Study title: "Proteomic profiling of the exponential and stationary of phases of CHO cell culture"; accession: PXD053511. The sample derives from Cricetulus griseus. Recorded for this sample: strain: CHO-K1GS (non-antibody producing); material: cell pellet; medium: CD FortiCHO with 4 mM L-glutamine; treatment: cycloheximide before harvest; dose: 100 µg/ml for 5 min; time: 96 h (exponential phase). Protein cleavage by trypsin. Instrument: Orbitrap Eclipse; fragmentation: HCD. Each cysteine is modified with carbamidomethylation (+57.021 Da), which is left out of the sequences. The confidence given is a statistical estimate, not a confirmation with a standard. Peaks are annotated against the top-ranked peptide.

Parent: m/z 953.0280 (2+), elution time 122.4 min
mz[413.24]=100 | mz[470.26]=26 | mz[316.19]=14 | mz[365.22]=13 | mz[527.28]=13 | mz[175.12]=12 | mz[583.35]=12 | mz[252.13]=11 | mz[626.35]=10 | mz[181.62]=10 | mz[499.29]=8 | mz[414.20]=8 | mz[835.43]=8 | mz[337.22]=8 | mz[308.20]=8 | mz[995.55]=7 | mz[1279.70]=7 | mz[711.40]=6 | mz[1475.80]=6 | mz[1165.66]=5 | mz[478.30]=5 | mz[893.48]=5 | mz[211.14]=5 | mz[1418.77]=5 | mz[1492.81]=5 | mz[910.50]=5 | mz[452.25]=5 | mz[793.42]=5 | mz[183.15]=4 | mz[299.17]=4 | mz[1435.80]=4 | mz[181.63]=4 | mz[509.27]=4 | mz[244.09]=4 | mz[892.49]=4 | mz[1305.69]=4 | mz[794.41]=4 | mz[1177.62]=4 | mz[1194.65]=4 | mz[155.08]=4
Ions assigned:
413.24,y(4)
470.26,y(5)
316.19,y(3)
365.22,int(LGPP)
527.28,b(5)
583.35,y(6)
252.13,int(GPP)
626.35,b(6)
499.29,a(5)
414.20,b(4)
308.20,int(PPL)
995.55,y(10)
1279.70,y(13)
711.40,y(7)
1475.80,b(15)-NH3
1165.66,y(12)
893.48,b(9)-NH3
211.14,int(PL)
1418.77,b(14)-NH3
1492.81,b(15)
910.50,b(9)
452.25,y(5)-H2O
183.15,int(PL-CO)
299.17,b(3)
1435.80,b(14)
509.27,b(5)-H2O
244.09,int(QD)
892.49,b(9)-H2O
1305.69,b(13)-NH3
1177.62,b(12)-NH3
1194.65,b(12)
155.08,int(GP)
Call: GLQDLVNGLGNLQLGPPLS
How sure: confident
Modified residues: none; Molecular formula: C84H141N23O27; Bond coverage: 11 of 18; From protein: single-stranded DNA cytosine deaminase (Apobec3b, G3I2J2); Protein positions: 395-413; Taxon: Cricetulus griseus; Observed mass: 1904.041 Da